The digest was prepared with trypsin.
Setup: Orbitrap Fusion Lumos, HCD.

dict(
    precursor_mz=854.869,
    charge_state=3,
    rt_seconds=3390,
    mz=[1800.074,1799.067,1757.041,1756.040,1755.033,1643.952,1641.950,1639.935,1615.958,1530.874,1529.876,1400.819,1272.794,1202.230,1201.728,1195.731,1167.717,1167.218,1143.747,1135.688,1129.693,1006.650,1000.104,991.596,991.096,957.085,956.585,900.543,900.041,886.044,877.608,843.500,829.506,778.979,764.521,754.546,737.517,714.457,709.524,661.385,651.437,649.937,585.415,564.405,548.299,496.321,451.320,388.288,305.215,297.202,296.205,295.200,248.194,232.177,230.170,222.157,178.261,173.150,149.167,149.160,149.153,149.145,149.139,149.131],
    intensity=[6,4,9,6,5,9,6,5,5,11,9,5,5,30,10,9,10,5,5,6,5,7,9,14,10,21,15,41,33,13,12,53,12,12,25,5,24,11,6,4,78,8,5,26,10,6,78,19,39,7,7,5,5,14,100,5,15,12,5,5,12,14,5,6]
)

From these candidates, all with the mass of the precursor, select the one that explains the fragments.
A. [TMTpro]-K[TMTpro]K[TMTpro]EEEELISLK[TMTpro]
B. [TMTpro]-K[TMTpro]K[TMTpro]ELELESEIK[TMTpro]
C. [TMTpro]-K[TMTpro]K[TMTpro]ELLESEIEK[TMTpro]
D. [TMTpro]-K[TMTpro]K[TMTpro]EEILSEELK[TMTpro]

Answer: A

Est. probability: 99%
Peak labels: 305.215 is tag ion; 451.320 is y_1; 564.405 is y_2; 585.415 is b_2^2; 649.937 is b_3^2; 651.437 is y_3; 709.524 is a_1; 714.457 is b_4^2; 737.517 is b_1; 764.521 is y_4; 778.979 is b_5^2; 843.500 is b_6^2; 877.608 is y_5; 900.041 is b_7^2; 900.543 is b_7^2 iso1; 956.585 is b_8^2; 957.085 is b_8^2 iso1; 991.096 is b_9-18^2; 991.596 is b_9-17^2; 1000.104 is b_9^2; 1006.650 is y_6; 1135.688 is y_7; 1799.067 is b_7; 1800.074 is b_7 iso1